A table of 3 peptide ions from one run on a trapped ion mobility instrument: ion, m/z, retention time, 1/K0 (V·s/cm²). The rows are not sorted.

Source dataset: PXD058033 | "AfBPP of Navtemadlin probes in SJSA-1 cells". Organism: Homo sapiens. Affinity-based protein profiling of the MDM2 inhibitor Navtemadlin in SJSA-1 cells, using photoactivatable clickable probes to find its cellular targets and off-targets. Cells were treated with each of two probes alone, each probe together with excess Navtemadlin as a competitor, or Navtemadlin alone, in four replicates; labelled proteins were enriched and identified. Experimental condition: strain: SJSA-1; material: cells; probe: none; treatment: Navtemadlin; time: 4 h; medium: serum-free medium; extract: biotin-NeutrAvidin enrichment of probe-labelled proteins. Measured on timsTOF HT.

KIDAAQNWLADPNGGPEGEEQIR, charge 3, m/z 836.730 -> 1/K0 0.950, RT 11.9 min
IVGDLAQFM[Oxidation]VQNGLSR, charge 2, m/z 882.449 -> 1/K0 1.129, RT 14.6 min
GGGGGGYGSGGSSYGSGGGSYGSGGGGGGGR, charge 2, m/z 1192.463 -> 1/K0 1.191, RT 4.6 min